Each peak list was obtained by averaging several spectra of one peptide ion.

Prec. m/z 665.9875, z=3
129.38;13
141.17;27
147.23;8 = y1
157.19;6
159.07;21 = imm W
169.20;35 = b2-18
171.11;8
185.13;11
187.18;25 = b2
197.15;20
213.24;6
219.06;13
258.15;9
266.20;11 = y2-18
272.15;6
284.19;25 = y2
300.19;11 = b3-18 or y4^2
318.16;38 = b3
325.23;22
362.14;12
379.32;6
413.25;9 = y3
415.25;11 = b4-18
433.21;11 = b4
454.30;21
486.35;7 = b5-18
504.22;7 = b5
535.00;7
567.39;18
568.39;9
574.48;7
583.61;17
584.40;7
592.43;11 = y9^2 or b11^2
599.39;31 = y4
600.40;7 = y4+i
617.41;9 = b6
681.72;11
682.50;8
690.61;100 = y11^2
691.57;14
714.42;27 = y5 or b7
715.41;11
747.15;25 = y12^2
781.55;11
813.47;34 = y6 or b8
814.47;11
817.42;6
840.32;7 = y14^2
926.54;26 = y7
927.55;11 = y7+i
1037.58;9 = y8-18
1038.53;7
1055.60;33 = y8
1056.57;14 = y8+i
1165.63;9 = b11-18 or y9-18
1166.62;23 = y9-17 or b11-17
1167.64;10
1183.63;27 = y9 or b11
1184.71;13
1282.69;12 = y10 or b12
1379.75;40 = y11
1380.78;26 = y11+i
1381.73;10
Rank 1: ADMDALPVQELVDWEHK (99%)
Modifications: none; Chemical formula: C88H134N22O29S; Calculated mass: 1994.9408 Da

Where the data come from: Taxon: Zea mays. Precursors were fragmented using HCD. Fragment tolerance: 0.5 m/z.